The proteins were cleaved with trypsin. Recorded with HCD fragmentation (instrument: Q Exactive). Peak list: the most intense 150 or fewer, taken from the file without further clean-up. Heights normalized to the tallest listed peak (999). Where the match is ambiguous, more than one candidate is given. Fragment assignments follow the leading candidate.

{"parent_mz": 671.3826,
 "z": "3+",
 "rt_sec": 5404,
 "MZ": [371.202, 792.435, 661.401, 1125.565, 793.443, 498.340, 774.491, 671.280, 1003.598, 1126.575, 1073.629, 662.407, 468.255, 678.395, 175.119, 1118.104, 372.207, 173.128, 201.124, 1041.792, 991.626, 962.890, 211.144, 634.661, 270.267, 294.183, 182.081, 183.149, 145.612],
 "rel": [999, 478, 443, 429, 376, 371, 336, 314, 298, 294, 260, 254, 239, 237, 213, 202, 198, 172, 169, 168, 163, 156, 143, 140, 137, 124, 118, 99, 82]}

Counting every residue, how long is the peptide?
Peptide length = 17 residues.

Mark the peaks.
ion	m/z
y1	175.119
internal PL-CO	183.149
internal PL	211.144
b3	371.202
b3 M+1	372.207
b4	468.255
y4	498.340
y5	661.401
y5 M+1	662.407
b6	678.395
y6	774.491
b7	792.435
b7 M+1	793.443
y9	1073.629
b10	1125.565
b10 M+1	1126.575

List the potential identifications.
RVDPPLNFADILYPIIR
P(correct): 99%

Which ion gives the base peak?
The peak at m/z 371.202 belongs to b3, i.e. the first 3 residues (RVD), charge 1+.